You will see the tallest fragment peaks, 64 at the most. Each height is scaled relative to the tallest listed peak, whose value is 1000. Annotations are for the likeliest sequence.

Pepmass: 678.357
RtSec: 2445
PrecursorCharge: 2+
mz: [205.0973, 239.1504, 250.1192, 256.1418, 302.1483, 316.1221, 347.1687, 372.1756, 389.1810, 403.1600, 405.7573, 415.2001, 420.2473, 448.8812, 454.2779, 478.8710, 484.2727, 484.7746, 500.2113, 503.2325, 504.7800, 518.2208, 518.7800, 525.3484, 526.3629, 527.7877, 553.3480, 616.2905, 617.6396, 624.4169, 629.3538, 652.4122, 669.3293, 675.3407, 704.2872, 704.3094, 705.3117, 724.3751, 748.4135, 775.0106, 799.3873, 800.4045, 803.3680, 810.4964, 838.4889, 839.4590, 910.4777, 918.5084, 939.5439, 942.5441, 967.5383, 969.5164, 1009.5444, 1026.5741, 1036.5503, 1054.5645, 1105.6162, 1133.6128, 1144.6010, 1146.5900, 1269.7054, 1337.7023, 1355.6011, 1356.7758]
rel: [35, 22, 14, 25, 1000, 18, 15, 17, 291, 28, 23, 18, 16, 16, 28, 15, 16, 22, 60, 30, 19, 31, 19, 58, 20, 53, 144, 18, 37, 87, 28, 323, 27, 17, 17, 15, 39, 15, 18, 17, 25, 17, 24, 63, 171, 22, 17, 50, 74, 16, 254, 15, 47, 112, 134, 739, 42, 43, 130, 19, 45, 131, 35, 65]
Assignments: y1 (205.10), y2 (302.15), y3 (389.18), y4 (518.22), y5 (704.31), y6 (803.37), b4 (454.28), b5 (553.35), b6 (652.41), b7 (838.49), b8 (967.54), b8²⁺ (484.27), b9 (1054.56), b9²⁺ (527.79), y4-H2O (500.21), b2-NH3 (239.15), b9-H2O (1036.55), b9-H2O²⁺ (518.78), b10-H2O (1133.61), a5 (525.35), a6 (624.42), a7 (810.50), a8 (939.54), a9 (1026.57), int WES (403.16), int VWE (415.20)
Match: VRPTVVWESPW
Estimated confidence: 0.99
Mods: none; Chemical formula: C65H94N16O16; Intensity explained: 77%; Protein: Poly(3-hydroxyalkanoate) depolymerase (CCNA_00250, A0A0H3C4T8); Precursor neutral mass: 1354.699 Da; Specificity: one end was not made by the enzyme; Stretches of unproven order: V1-T4

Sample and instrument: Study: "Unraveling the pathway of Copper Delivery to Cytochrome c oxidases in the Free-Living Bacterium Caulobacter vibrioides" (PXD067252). Sampled organism(s): Caulobacter vibrioides NA1000. Peptides were generated by digestion with trypsin. Data acquired on timsTOF Pro.